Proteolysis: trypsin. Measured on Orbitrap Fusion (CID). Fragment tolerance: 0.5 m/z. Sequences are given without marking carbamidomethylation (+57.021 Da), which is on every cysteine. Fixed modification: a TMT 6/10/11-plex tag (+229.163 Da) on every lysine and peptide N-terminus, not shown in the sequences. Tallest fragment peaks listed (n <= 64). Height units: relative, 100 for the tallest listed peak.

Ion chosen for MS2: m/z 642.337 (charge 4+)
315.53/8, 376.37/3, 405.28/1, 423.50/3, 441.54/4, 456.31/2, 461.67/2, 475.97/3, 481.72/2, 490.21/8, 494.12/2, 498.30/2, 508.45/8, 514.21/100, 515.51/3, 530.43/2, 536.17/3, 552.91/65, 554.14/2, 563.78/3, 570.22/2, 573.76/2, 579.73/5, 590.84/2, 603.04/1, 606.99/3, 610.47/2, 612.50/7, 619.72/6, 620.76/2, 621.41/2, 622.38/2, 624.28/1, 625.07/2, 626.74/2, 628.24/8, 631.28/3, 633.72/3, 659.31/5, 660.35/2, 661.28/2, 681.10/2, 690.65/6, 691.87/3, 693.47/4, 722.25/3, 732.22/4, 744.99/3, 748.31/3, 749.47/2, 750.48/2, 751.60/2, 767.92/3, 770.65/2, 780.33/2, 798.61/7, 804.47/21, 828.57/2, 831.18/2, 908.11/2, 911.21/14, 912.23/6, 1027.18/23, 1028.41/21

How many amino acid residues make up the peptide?
A total of 17 residues.

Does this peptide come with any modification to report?
Modifications to report: none.

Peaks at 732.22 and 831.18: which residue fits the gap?
It works out to 98.96, which fits valine (V) (residue mass 99.07).

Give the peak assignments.
514.21	y8++
552.91	y11+++
659.31	b4+
660.35	b4+ isotope
732.22	y5+
831.18	y6+
911.21	b6+
1027.18	y8+

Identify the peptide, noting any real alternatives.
{"TAQEHDKRDPVVAYYCR": "confident"}

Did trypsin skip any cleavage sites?
2, after K7 and R8.

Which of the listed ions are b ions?
b4 and b6.

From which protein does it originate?
Vacuolar protein sorting-associated protein VTA1 homolog (VTA1, Q9NP79), residues 23 to 39.